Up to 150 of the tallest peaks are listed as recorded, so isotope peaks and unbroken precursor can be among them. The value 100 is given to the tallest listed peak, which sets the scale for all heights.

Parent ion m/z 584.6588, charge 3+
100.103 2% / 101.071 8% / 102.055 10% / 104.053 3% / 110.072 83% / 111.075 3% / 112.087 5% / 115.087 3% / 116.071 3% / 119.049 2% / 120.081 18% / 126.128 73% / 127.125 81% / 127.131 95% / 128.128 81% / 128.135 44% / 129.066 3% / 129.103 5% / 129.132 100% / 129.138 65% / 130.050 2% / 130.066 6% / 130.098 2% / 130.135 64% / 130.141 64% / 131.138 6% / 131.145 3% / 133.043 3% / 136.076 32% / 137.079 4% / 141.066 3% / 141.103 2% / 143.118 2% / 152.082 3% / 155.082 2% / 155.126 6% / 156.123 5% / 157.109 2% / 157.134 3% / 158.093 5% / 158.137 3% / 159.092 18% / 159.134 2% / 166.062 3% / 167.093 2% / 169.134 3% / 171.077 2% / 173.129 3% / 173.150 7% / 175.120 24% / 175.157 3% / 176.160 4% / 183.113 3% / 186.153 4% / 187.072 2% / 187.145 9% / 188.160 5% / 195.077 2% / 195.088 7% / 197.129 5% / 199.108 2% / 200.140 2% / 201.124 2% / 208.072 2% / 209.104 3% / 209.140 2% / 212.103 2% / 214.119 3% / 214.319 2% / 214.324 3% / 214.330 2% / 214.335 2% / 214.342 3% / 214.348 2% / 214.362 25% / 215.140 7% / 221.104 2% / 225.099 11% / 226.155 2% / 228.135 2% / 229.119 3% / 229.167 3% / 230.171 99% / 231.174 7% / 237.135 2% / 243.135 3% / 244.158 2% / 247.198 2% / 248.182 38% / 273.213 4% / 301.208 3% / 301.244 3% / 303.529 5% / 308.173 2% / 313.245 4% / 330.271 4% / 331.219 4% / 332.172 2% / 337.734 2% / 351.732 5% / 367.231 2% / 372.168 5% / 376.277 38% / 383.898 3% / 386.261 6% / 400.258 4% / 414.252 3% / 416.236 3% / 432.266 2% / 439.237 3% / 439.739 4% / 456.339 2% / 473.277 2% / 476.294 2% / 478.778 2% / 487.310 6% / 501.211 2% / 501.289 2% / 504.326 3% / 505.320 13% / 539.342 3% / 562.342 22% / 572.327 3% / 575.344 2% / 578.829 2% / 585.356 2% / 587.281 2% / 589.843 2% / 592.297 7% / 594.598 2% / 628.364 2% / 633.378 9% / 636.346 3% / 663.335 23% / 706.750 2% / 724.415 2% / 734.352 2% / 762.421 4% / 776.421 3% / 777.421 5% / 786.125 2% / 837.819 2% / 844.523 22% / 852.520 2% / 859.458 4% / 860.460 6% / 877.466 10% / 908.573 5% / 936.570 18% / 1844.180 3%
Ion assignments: 376.28 y1 +K(tmt) | 505.32 y2 +E | 562.34 y3 +G | 633.38 y4 +A | 762.42 y5 +E | 331.22 b1 +(tmt)-T | 432.27 b2 +T | 592.30 b3 +C(cam) | 663.34 b4 +A | 776.42 b5 +L | 877.47 b6 +T | 487.31 y2-H2O | 244.16 y2-H2O²⁺ | 572.33 y9-NH3²⁺ | 414.25 b2-H2O | 859.46 b6-H2O | 102.06 imm. E | 133.04 imm. C(cam) | 230.17 intact tag | 126.13 tag reporter | 127.13 tag reporter | 127.13 tag reporter | 128.13 tag reporter | 128.14 tag reporter | 129.13 tag reporter | 129.14 tag reporter | 130.14 tag reporter | 130.14 tag reporter | 131.14 tag reporter | 131.15 tag reporter | 231.17 intact tag M+1
Leading candidate: (tmt)-TTC(cam)ALTLEAGEK(tmt)
Reliability: 0.99
Modified residues: a TMT 6/10/11-plex tag on the N-terminus, carbamidomethylation on C3 and a TMT 6/10/11-plex tag on K12
Precursor error: +0.3 ppm
Explained intensity: 60%
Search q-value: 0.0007
Protein: Nesprin-2 (SYNE2, Q8WXH0)
Location: 5756-5767
Taxon: Homo sapiens
Order not fixed by the main ion series: none

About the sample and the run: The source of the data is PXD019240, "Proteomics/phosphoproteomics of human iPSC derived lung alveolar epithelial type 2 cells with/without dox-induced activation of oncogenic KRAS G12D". The material is from Homo sapiens. The sample: strain: iPSC line with NKX2-1 GFP and SFTPC tdTomato reporters; material: iPSC-derived alveolar epithelial type 2 cells; genotype: doxycycline-inducible KRAS G12D in AAVS1; extract: whole proteome; tmt mix: doxycycline vs vehicle. Digestion: trypsin. Analysis was carried out on Q Exactive HF-X. The peak lists were processed by MaxQuant, which moves fragments of known charge to their 1+ m/z.